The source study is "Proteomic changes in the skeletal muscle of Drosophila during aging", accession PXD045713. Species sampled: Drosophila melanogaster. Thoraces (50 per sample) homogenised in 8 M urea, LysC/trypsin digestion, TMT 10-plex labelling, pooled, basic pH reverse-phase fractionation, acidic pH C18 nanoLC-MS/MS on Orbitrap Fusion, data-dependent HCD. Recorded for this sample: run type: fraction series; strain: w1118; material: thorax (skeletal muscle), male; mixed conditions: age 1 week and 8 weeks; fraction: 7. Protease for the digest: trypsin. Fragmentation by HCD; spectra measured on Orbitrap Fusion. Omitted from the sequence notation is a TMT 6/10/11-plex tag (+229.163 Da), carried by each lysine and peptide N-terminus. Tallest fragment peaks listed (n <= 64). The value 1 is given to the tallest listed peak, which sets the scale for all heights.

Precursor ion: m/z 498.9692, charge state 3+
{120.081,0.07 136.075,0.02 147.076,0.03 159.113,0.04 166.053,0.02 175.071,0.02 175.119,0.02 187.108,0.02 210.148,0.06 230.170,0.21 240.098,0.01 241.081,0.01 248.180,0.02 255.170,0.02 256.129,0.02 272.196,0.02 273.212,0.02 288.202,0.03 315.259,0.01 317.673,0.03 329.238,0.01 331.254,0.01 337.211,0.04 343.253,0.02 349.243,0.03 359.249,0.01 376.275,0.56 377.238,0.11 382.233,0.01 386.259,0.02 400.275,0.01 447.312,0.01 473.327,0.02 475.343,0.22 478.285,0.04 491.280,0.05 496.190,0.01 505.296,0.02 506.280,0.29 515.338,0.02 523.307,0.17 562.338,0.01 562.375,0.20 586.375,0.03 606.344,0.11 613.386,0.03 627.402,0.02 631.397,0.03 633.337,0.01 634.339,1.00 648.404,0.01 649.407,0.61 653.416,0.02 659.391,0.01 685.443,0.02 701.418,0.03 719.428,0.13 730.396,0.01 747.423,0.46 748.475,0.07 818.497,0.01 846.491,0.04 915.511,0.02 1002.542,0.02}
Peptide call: FEQLVSSVK
Confidence: 0.99
Modified residues: only the fixed ones
Formula: C63[13C]8H117N13[15N]2O19
Calculated monoisotopic mass: 1493.8859 Da
Share of listed intensity explained: 82%
Bond coverage: 8 of 8
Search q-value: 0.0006
From protein: mRNA export factor Gle1 (Gle1, Q9V4W1)
Residues: 229-237
Neutral mass: 1493.886 Da
Residues the ladder does not order: none
Peak annotations:
  376.28 y1+ +K
  475.34 y2+ +V
  562.38 y3+ +S
  649.41 y4+ +S
  748.48 y5+ +V
  377.24 b1+ +F
  506.28 b2+ +E
  634.34 b3+ +Q
  747.42 b4+ +L
  846.49 b5+ +V
  359.25 y1-NH3+
  631.40 y4-H2O+
  730.40 b4-NH3+
  915.51 b6-H2O+
  1002.54 b7-H2O+
  349.24 a1+
  478.29 a2+
  606.34 a3+
  719.43 a4+
  818.50 a5+
  147.08 int(SS-CO)
  159.11 int(VS-CO)
  175.07 int(SS)
  187.11 int(VS)
  120.08 immonium F
  230.17 intact tag